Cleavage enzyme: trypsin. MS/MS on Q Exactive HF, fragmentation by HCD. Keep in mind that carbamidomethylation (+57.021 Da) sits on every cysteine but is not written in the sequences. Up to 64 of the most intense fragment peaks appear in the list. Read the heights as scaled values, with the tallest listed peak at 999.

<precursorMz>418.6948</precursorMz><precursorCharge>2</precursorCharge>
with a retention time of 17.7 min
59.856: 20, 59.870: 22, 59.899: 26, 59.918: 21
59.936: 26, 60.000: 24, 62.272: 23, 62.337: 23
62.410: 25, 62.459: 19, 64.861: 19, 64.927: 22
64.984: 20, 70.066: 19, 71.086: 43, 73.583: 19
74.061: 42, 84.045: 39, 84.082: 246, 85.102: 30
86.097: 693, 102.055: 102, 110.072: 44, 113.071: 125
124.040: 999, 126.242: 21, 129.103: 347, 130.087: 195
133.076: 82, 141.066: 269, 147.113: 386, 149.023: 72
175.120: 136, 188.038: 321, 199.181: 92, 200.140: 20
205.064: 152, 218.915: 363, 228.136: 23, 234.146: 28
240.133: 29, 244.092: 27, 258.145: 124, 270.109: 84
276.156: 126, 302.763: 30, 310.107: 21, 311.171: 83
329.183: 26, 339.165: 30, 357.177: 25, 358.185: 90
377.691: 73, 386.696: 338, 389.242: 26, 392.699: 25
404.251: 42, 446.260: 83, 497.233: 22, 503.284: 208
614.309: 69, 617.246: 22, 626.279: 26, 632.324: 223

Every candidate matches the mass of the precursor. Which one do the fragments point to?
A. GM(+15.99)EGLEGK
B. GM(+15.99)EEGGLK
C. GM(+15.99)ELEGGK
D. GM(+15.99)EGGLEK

The answer is D.

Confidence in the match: 0.99
Identified fragments:
84.045  imm E-H2O
84.082  imm K-NH3
86.097  imm L/I
102.055  imm E
129.103  y1-H2O
130.087  y1-NH3
141.066  b2-CH4SO
147.113  y1
205.064  b2
228.136  GGL internal
244.092  EGG internal
258.145  y2-H2O
270.109  b3-CH4SO
276.156  y2
357.177  EGGL internal
386.696  precursor-CH4SO++
389.242  y3
446.260  y4
497.233  b6-CH4SO
503.284  y5
614.309  y6-H2O
626.279  b7-CH4SO
632.324  y6